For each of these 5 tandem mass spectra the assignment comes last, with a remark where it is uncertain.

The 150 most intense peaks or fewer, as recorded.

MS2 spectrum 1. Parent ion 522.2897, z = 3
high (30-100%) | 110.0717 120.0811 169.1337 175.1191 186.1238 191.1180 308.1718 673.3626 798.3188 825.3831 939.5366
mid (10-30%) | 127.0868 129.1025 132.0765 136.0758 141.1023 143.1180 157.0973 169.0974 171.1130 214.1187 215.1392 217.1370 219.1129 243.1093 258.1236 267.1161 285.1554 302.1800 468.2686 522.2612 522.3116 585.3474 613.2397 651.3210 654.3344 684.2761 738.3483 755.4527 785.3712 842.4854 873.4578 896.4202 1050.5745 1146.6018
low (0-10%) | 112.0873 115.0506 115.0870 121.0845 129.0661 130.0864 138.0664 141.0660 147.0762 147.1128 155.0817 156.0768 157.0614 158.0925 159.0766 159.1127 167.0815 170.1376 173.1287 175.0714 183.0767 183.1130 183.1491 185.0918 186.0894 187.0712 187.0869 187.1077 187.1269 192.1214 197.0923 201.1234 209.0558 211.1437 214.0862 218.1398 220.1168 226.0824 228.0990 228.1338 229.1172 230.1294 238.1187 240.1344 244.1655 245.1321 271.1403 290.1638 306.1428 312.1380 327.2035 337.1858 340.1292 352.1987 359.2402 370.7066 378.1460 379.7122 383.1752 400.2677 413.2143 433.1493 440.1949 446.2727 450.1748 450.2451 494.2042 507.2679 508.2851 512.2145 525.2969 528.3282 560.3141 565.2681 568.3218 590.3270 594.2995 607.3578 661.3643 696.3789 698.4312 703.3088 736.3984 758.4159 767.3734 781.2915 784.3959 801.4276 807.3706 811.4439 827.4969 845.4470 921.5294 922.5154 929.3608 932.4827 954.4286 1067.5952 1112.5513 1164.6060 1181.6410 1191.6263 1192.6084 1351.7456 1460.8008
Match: NVGLNQPSGIGQRPK
Reliability: 99%
Other candidates: none
PTMs: none
Precursor error: -0.6 ppm
Order not shown by the fragments: N1-V2
Fragment ions:
* 147.11 = y1
* 244.17 = y2
* 400.27 = y3
* 528.33 = y4
* 585.35 = y5
* 698.43 = y6
* 755.45 = y7
* 842.49 = y8
* 939.54 = y9
* 1067.60 = y10
* 1181.64 = y11
* 1351.75 = y13
* 214.12 = b2
* 271.14 = b3
* 129.10 = y1-H2O
* 130.09 = y1-NH3
* 568.32 = y5-NH3
* 921.53 = y9-H2O
* 922.52 = y9-NH3
* 1050.57 = y10-NH3
* 525.30 = y10-H2O(2+)
* 1164.61 = y11-NH3
* 197.09 = b2-NH3
* 186.12 = a2
* 228.13 = GIG internal
* 285.16 = GLN internal
* 413.21 = GLNQ internal
* 112.09 = imm. R-NH3

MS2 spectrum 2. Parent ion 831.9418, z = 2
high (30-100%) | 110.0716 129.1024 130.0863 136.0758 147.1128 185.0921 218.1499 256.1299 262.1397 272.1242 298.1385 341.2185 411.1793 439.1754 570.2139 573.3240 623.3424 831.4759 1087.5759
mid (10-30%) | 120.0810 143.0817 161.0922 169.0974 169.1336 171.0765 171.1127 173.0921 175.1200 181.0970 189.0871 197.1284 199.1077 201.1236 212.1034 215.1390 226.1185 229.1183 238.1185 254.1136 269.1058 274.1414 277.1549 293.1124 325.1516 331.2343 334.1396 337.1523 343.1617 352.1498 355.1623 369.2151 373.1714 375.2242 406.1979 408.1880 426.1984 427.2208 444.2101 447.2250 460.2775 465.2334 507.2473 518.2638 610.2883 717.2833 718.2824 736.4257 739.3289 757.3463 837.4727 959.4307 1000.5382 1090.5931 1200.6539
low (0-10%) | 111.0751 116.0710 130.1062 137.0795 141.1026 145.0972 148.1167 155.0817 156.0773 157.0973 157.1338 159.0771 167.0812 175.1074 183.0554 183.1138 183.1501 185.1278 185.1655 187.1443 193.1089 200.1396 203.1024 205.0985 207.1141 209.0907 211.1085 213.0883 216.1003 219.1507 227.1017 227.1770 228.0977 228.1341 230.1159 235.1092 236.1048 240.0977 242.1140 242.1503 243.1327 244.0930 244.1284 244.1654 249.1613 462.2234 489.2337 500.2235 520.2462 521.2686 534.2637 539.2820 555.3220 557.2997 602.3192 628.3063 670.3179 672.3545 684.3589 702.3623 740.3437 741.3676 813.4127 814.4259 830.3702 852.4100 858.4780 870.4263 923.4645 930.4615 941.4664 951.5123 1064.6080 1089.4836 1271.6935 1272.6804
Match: TSTTALSYTLYEIAK via the M+1 peak
Reliability: 90%
Other candidates: none
PTMs: none
Order not shown by the fragments: T1-S2
Fragment ions:
* 147.11 = y1
* 218.15 = y2
* 331.23 = y3
* 460.28 = y4
* 623.34 = y5
* 736.43 = y6
* 837.47 = y7
* 1000.54 = y8
* 1087.58 = y9
* 1200.65 = y10
* 1271.69 = y11
* 189.09 = b2
* 462.22 = b5
* 129.10 = y1-H2O
* 130.09 = y1-NH3
* 200.14 = y2-H2O
* 201.12 = y2-NH3
* 171.08 = b2-H2O
* 272.12 = b3-H2O
* 373.17 = b4-H2O
* 444.21 = b5-H2O
* 557.30 = b6-H2O
* 161.09 = a2
* 262.14 = a3
* 256.13 = TTA-H2O internal
* 274.14 = TTA internal
* 334.14 = SYT-H2O internal
* 352.15 = SYT internal
* 406.20 = LYE internal
* 465.23 = LSYT internal
* 507.25 = TLYE internal
* 136.08 = imm. Y
* 130.11 = y1-H2O+i
* 137.08 = imm. Y+i
* 148.12 = y1+i
* 219.15 = y2+i

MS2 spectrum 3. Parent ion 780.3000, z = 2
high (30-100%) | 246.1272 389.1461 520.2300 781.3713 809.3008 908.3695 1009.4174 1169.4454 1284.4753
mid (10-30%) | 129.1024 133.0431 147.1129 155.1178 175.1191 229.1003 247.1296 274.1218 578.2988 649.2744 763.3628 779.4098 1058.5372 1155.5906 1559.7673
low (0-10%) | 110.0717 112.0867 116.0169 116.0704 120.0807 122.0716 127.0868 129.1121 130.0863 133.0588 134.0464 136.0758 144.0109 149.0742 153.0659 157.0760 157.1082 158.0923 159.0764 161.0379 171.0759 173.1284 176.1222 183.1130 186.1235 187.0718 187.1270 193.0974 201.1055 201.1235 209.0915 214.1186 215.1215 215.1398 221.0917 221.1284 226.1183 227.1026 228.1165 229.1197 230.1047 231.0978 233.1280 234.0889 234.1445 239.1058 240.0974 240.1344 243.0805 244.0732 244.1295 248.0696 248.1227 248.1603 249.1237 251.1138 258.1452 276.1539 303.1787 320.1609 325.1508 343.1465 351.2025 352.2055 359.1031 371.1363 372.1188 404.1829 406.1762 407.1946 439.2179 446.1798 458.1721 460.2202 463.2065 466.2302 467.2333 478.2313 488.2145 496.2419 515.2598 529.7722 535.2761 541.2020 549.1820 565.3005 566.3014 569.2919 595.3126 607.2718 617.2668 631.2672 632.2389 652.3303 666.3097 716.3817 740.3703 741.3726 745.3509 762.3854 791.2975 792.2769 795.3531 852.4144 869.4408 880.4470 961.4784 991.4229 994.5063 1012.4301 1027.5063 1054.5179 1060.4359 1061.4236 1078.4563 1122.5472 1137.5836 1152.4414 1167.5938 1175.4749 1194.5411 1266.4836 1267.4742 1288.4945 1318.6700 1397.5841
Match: C[+57.0215]LDC[+57.0215]TVC[+57.0215]EGC[+57.0215]GAR via the M+2 peak
Reliability: 99%
Other candidates: none
PTMs: carbamidomethylation on C1, carbamidomethylation on C4, carbamidomethylation on C7 and carbamidomethylation on C10
Order not shown by the fragments: C1-L2, G11-A12
Fragment ions:
* 175.12 = y1
* 303.18 = y3
* 463.21 = y4
* 520.23 = y5
* 649.27 = y6
* 809.30 = y7
* 908.37 = y8
* 1009.42 = y9
* 1169.45 = y10
* 1284.48 = y11
* 274.12 = b2
* 389.15 = b3
* 549.18 = b4
* 157.11 = y1-H2O
* 158.09 = y1-NH3
* 446.18 = y4-NH3
* 631.27 = y6-H2O
* 632.24 = y6-NH3
* 791.30 = y7-H2O
* 792.28 = y7-NH3
* 371.14 = b3-H2O
* 133.04 = a1
* 246.13 = a2
* 159.08 = EG-CO internal
* 173.13 = TV-CO internal
* 183.11 = TV-H2O internal
* 187.07 = EG internal
* 201.12 = TV internal
* 229.12 = LD internal
* 112.09 = imm. R-NH3
* 129.11 = imm. R
* 134.05 = a1+i
* 176.12 = y1+i
* 247.13 = a2+i

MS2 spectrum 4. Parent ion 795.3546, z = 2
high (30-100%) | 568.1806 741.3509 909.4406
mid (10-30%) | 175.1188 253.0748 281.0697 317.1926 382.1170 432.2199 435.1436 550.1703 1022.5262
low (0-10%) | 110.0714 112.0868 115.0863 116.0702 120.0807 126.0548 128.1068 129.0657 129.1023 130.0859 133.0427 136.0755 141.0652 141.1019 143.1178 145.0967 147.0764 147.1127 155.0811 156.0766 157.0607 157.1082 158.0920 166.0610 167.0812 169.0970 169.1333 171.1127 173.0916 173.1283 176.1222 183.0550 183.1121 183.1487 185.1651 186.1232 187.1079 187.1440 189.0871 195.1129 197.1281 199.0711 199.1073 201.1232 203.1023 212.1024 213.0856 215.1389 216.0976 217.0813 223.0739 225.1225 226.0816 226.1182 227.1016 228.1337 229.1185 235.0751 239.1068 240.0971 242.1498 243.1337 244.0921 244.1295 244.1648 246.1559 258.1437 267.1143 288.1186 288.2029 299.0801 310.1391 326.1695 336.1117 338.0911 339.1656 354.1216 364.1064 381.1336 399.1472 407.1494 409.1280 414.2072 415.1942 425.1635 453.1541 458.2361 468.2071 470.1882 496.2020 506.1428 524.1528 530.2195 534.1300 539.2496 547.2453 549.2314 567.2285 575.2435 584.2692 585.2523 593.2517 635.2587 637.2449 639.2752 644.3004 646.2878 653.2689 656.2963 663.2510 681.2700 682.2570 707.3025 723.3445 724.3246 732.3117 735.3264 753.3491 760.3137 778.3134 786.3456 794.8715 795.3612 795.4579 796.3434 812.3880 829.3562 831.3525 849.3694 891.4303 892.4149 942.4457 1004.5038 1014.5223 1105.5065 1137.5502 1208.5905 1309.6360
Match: C[+39.9949]HTADLPAPPDDAAR
Reliability: 75%
Other candidates: none of these (25%)
Fragment ions:
* 175.12 = y1
* 246.16 = y2
* 317.19 = y3
* 432.22 = y4
* 547.25 = y5
* 644.30 = y6
* 741.35 = y7
* 812.39 = y8
* 909.44 = y9
* 1022.53 = y10
* 1137.55 = y11
* 1208.59 = y12
* 1309.64 = y13
* 281.07 = b2
* 382.12 = b3
* 453.15 = b4
* 568.18 = b5
* 681.27 = b6
* 778.31 = b7
* 157.11 = y1-H2O
* 158.09 = y1-NH3
* 414.21 = y4-H2O
* 415.19 = y4-NH3
* 530.22 = y5-NH3
* 723.34 = y7-H2O
* 724.32 = y7-NH3
* 891.43 = y9-H2O
* 892.41 = y9-NH3
* 364.11 = b3-H2O
* 435.14 = b4-H2O
* 550.17 = b5-H2O
* 663.25 = b6-H2O
* 760.31 = b7-H2O
* 253.07 = a2
* 354.12 = a3
* 653.27 = a6
* 786.35 = p-H2O(2+)
* 141.10 = PA-CO internal
* 145.10 = TA-CO internal
* 155.08 = TA-H2O internal
* 169.10 = PA internal
* 173.09 = TA internal
* 195.11 = PP internal
* 201.12 = DL-CO internal
* 213.09 = PD internal
* 229.12 = DL internal
* 288.12 = TAD internal
* 310.14 = PPD internal
* 326.17 = DLP internal
* 399.15 = PDDA internal
* 425.16 = PPDD internal
* 470.19 = PDDAA internal
* 496.20 = PPDDA internal
* 593.25 = PAPPDD internal
* 110.07 = imm. H
* 112.09 = imm. R-NH3
* 176.12 = y1+i

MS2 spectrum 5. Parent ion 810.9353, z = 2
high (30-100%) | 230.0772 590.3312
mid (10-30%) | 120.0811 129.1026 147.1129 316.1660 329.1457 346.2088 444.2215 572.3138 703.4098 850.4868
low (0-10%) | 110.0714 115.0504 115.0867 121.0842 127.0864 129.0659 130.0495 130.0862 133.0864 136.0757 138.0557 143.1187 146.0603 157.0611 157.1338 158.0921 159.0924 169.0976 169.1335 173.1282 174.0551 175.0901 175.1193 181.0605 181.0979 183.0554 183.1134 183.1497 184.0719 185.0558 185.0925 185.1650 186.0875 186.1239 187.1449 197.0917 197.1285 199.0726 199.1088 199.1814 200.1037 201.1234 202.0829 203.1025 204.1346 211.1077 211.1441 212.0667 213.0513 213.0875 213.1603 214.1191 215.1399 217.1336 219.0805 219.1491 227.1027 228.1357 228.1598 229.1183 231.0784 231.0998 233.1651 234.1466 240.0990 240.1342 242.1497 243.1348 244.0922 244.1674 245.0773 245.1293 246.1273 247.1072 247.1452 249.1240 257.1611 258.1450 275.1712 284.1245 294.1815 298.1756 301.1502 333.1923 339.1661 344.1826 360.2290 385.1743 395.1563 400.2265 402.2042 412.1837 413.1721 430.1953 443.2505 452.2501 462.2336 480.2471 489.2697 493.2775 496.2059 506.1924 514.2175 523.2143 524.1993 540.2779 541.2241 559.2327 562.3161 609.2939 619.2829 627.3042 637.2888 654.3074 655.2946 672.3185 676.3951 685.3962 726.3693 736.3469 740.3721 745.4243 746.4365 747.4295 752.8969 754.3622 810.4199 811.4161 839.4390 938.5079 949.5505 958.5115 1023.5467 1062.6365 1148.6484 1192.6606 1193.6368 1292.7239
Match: NN[+0.9840]VTELVFIPFAQK
Reliability: 75%
Other candidates: N[+0.9840]NVTELVFIPFAQK (25%)
Source protein: dipeptidase E (LOC118273750, A0A2H1WLQ0)
Position in protein: 35-48
Fragment ions under the best match:
* 147.11 = y1
* 275.17 = y2
* 346.21 = y3
* 493.28 = y4
* 590.33 = y5
* 703.41 = y6
* 850.49 = y7
* 949.55 = y8
* 1062.64 = y9
* 1292.72 = y11
* 230.08 = b2
* 329.15 = b3
* 430.20 = b4
* 559.23 = b5
* 672.32 = b6
* 129.10 = y1-H2O
* 130.09 = y1-NH3
* 257.16 = y2-H2O
* 258.15 = y2-NH3
* 212.07 = b2-H2O
* 213.05 = b2-NH3
* 412.18 = b4-H2O
* 541.22 = b5-H2O
* 654.31 = b6-H2O
* 655.29 = b6-NH3
* 754.36 = b7-NH3
* 202.08 = a2
* 301.15 = a3
* 173.13 = VT-CO internal
* 183.11 = VT-H2O internal
* 183.15 = IP-CO internal
* 185.17 = LV-CO internal
* 200.10 = AQ internal
* 201.12 = VT internal
* 203.10 = TE-CO internal
* 211.14 = IP internal
* 213.09 = TE-H2O internal
* 213.16 = LV internal
* 215.14 = EL-CO internal
* 217.13 = PF-CO internal
* 219.15 = VF-CO internal
* 231.10 = TE internal
* 243.13 = EL internal
* 245.13 = PF internal
* 247.15 = VF internal
* 316.17 = PFA internal
* 344.18 = TEL internal
* 360.23 = LVF internal
* 443.25 = VTEL internal
* 444.22 = PFAQ internal
* 489.27 = ELVF internal
* 120.08 = imm. F
* 121.08 = imm. F+i
* 231.08 = b2+i

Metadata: The study's record names Spodoptera frugiperda and Trichoplusia ni. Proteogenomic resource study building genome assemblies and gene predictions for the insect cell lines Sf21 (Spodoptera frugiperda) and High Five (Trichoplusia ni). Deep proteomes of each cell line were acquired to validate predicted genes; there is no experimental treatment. The peptides result from digestion with trypsin. Peaks come from MaxQuant's processed lists, in which most multiply charged fragments are given as 1+.